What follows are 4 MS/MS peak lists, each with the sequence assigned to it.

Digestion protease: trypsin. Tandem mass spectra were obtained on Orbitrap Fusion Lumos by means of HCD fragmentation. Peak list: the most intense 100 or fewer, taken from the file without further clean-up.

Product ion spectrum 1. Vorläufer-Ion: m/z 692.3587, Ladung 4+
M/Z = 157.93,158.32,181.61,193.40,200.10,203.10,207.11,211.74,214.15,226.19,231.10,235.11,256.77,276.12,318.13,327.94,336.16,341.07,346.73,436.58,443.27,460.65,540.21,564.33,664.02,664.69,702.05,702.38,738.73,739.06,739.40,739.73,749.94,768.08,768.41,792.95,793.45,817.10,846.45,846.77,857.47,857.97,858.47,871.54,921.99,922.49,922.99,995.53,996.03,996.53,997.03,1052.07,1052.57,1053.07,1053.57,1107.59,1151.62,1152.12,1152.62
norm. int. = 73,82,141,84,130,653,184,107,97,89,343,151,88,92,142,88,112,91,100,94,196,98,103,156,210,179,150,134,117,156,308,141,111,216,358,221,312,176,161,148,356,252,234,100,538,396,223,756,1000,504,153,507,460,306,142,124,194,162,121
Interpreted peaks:
200.10 internal AQ
203.10 a2
207.11 internal SF-CO
231.10 b2
235.11 internal SF
318.13 b3
443.27 y8^2
564.33 y10^2
664.02 y17^3
768.08 y20^3
768.41 y20^3 M+1
792.95 y14^2
793.45 y14^2 M+1
817.10 y21^3
857.47 y15^2
857.97 y15^2 M+1
858.47 y15^2 M+2
921.99 y16^2
922.49 y16^2 M+1
922.99 y16^2 M+2
995.53 y17^2
996.03 y17^2 M+1
996.53 y17^2 M+2
997.03 y17^2 M+3
1052.07 y18^2
1052.57 y18^2 M+1
1053.07 y18^2 M+2
1053.57 y18^2 M+3
1107.59 y19-NH3^2
1151.62 y20^2
1152.12 y20^2 M+1
1152.62 y20^2 M+2
Interpretation: TESFAQLFEESLKEIETRPGSIVR (confidence 0.90)
Modifications: none
Monoisotopic mass: 2765.4236 Da
Residues whose order the peaks leave open: T1-E2, A5-Q6, S11-E14, I15-E16, T17-R24

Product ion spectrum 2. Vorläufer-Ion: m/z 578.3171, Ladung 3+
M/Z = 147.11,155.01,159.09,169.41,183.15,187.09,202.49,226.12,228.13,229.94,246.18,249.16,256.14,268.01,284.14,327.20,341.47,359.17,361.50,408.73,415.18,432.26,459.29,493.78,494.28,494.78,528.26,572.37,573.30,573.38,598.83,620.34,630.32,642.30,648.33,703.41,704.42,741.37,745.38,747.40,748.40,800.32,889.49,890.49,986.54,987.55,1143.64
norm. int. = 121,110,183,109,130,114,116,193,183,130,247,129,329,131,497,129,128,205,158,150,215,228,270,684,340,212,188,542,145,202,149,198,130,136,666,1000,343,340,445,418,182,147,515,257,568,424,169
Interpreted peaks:
147.11 y1
159.09 W immonium
228.13 internal IN
246.18 y2
256.14 internal PW-CO
284.14 internal PW
327.20 internal INV
359.17 internal MIN
415.18 internal PWM
432.26 internal KFGV
459.29 y4
493.78 y8^2
494.28 y8^2 M+1
494.78 y8^2 M+2
528.26 internal PWMI
572.37 y5
573.30 b5-H2O
573.38 y5 M+1
620.34 a6
630.32 b6-H2O
642.30 internal PWMIN
648.33 b6
703.41 y6
704.42 y6 M+1
741.37 internal PWMINV
747.40 b7
748.40 b7 M+1
889.49 y7
890.49 y7 M+1
986.54 y8
987.55 y8 M+1
Interpretation: VTDKFGVPWMINVVK (confidence 0.99)
Modifications: none
Monoisotopic mass: 1731.9382 Da
Residues whose order the peaks leave open: V1-G6, N12-V13

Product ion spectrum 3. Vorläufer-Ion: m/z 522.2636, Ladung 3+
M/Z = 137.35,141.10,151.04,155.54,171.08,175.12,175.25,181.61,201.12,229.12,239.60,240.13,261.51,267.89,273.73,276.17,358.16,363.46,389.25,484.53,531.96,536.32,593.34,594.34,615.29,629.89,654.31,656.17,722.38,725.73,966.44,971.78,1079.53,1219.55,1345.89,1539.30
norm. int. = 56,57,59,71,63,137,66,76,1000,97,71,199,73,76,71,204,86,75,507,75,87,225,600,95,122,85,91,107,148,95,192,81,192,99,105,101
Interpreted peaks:
175.12 y1
201.12 a2
229.12 b2
276.17 y2
358.16 b3
389.25 y3
536.32 y4
593.34 y5
594.34 y5 M+1
722.38 y6
966.44 y8
1079.53 y9
Interpretation: DLEKLEDEGFLTR (confidence 0.99)
Modifications: none
Monoisotopic mass: 1563.7781 Da
Residues whose order the peaks leave open: D1-L2, E6-D7

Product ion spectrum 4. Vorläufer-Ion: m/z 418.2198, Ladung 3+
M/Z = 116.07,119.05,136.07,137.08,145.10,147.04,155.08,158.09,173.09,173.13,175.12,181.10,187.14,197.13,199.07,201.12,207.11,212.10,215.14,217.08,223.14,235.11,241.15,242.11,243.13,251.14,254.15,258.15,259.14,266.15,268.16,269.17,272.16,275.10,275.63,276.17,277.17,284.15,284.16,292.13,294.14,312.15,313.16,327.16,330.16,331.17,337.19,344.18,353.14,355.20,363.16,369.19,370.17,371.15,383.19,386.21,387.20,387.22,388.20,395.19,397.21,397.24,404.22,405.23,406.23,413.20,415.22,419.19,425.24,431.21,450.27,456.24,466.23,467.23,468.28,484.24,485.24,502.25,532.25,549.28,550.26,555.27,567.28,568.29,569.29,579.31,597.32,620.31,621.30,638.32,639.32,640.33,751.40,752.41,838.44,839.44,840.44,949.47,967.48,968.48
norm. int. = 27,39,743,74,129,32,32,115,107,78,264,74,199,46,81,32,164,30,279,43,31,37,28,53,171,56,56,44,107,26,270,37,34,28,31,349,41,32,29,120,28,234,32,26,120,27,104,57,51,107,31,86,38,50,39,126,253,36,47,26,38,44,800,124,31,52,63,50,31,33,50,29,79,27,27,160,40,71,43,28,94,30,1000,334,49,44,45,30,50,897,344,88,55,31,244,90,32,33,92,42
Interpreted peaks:
136.07 Y immonium
137.08 Y immonium M+1
145.10 a2
155.08 b2-H2O
158.09 y1-NH3
173.09 b2
173.13 internal SI-CO
175.12 y1
187.14 internal TL-CO
197.13 internal TL-H2O
199.07 internal ES-H2O
201.12 internal SI
207.11 internal AY-CO
215.14 internal TL
217.08 internal ES
235.11 internal AY
243.13 internal LE
254.15 internal SIA-H2O
258.15 y2-H2O
259.14 y2-NH3
268.16 b3-H2O
269.17 b3-H2O M+1
272.16 internal SIA
275.63 y4-NH3^2
276.17 y2
277.17 y2 M+1
284.15 y4^2
292.13 internal YQ
312.15 internal LES-H2O
313.16 internal LES-H2O M+1
330.16 internal LES
331.17 internal LES M+1
344.18 internal TLE
363.16 internal AYQ
386.21 y3-H2O
387.20 y3-NH3
387.22 a4
388.20 y3-NH3 M+1
397.21 b4-H2O
404.22 y3
405.23 y3 M+1
406.23 y3 M+2
415.22 b4
431.21 internal TLES
502.25 b5
549.28 y4-H2O
550.26 y4-NH3
567.28 y4
568.29 y4 M+1
569.29 y4 M+2
597.32 b6-H2O
620.31 y5-H2O
621.30 y5-NH3
638.32 y5
639.32 y5 M+1
640.33 y5 M+2
751.40 y6
752.41 y6 M+1
838.44 y7
839.44 y7 M+1
840.44 y7 M+2
949.47 y8-H2O
967.48 y8
968.48 y8 M+1
Interpretation: ATLESIAYQTR (confidence 0.99)
Modifications: none
Monoisotopic mass: 1251.6459 Da
Residues whose order the peaks leave open: A1-T2